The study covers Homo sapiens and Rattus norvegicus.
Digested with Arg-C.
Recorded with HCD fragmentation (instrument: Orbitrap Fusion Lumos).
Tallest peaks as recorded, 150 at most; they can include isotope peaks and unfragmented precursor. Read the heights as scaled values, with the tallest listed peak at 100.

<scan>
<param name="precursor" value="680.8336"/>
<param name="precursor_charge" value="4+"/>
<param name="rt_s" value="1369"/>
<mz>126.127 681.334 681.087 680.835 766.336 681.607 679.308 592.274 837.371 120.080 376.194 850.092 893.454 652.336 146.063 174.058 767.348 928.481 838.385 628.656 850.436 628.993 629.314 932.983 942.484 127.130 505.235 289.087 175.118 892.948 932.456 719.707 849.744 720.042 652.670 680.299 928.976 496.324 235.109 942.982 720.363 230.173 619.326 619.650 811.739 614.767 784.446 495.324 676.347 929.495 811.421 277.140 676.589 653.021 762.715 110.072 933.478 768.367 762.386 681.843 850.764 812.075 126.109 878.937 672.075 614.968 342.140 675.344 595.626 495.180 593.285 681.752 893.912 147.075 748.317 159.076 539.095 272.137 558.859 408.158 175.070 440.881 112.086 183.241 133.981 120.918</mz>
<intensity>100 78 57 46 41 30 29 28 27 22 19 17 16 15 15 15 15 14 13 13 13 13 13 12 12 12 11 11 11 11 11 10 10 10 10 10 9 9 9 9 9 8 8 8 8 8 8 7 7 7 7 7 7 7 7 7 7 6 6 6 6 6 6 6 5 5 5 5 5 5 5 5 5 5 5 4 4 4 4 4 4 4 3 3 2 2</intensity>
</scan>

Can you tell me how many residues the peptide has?
Residues: 24.

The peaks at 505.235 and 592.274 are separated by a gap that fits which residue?
The gap comes to 87.039. The residue that fits is serine (S), residue mass 87.032.

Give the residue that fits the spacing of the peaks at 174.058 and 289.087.
Measured gap 115.029 versus residue mass 115.027: a match to aspartate (D).

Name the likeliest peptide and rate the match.
[+42.0106]-MDFQHRPGGK[+229.1629]TGSGGVASSSESNR
Match probability: 99%

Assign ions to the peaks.
110.07: imm(H) | 112.09: imm(R-NH3) | 120.08: imm(F) | 126.13: reporter ion | 127.13: reporter ion | 146.06: a1 | 159.08: internal TG | 174.06: b1 | 175.07: internal SS | 175.12: y1 | 230.17: intact tag | 272.14: y2-NH3 | 289.09: b2 | 342.14: b5-H2O++ | 376.19: y3 | 408.16: a3 | 505.24: y4 | 592.27: y5 | 595.63: b15+++ | 628.66: b16+++ | 628.99: b16+++ 13C | 652.34: b17+++ | 652.67: b17+++ 13C | 676.59: precursor-NH3++++ | 680.84: precursor++++ | 681.09: precursor++++ 13C | 681.33: precursor++++ 13C2 | 719.71: y20+++ | 720.04: y20+++ 13C | 748.32: y7-H2O | 762.39: y21+++ | 762.72: y21+++ 13C | 766.34: y7 | 811.42: y22+++ | 837.37: y8 | 849.74: y23+++ | 892.95: b15++ | 893.45: b15++ 13C | 932.46: y18++ | 942.48: b16++ | 942.98: b16++ 13C